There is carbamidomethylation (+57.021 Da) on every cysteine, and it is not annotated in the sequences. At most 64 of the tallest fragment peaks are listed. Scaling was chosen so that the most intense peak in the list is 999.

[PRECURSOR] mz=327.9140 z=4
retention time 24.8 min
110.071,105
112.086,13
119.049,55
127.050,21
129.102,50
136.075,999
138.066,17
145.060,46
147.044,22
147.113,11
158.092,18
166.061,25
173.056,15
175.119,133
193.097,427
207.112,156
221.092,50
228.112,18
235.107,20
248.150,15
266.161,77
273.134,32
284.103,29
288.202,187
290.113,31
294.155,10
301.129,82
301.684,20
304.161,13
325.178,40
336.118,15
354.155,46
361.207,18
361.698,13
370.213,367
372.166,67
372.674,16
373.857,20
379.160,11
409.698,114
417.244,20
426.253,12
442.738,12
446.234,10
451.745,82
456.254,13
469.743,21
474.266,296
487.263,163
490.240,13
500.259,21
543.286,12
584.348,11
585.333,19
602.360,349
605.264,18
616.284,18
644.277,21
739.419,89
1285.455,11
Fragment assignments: 175.12 = y1 +R | 288.20 = y2 +L | 417.24 = y3 +E | 474.27 = y4 +G | 602.36 = y5 +K | 301.68 = y5^2 | 739.42 = y6 +H | 370.21 = y6^2 | 451.75 = y7^2 +Y | 487.26 = y8^2 +A | 325.18 = y8^3 | 173.06 = b2 +N(deam)G | 336.12 = b3 +Y | 158.09 = y1-17 | 456.25 = y4-18 | 584.35 = y5-18 | 585.33 = y5-17 | 361.21 = y6-18^2 | 361.70 = y6-17^2 | 442.74 = y7-18^2 | 145.06 = a2 | 193.10 = internal GY-28 | 207.11 = internal YA-28 | 221.09 = internal GY | 235.11 = internal YA | 266.16 = internal HK | 273.13 = internal YH-28 | 301.13 = internal YH | 372.17 = internal AYH | 500.26 = internal AYHK | 110.07 = H immonium | 112.09 = R-17 immonium | 136.08 = Y immonium
Candidate: N(deam)GYAYHKGELR
Conf.: 0.99
Competing matches: none in contention
Formula: C58H85N17O18
Backbone bonds with an ion: 9 of 10
Organism: Homo sapiens
Measured neutral mass: 1307.627 Da
Residues the ladder does not order: N1-G2

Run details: Biological source: Homo sapiens. Conditions of this sample: clinical group: histologically normal; time: adult; material: frontal cortex; extract: basic reversed-phase peptide fractionation; method: basic reversed-phase fractionation, LTQ Orbitrap Elite; fraction: 08. Digestion of the proteins employed trypsin. Acquired with HCD fragmentation.